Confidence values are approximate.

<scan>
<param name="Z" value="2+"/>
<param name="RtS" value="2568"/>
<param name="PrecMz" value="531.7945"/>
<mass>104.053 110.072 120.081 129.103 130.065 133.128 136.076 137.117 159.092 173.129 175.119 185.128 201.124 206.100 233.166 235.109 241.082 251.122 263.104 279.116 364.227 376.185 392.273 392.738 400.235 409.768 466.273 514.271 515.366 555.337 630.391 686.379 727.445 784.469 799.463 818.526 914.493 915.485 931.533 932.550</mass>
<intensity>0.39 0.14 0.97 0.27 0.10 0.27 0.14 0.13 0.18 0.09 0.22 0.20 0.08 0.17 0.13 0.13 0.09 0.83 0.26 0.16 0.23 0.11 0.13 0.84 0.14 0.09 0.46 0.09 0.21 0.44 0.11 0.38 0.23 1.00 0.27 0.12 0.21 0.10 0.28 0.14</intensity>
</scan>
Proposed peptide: MFGPDKLVR - high, 99%
Modifications: none
Calculated monoisotopic mass: 1061.5692 Da
Precursor error: +4.9 ppm
Explained intensity: 56%
From protein: DNA repair protein XRCC1 (XRCC1, P18887)
Observed mass: 1061.574 Da
Fragment assignments: immonium M 104.053 | immonium F 120.081 | y1 175.119 | a2 251.122 | b2 279.116 | y6²⁺ 364.227 | y7²⁺ 392.738 | y8²⁺ 466.273 | y4 515.366 | y5 630.391 | y6 727.445 | y7 784.469 | y8 931.533

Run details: Biological source: Homo sapiens. Sample conditions: extract: whole proteome; method: triplex SILAC (light/medium/heavy), basic reversed-phase fractionation, Q Exactive; silac mix: light DMSO, medium lenalidomide 1 uM, heavy lenalidomide 10 uM; fraction: 11. Digested with trypsin. Which fragmentation method? HCD.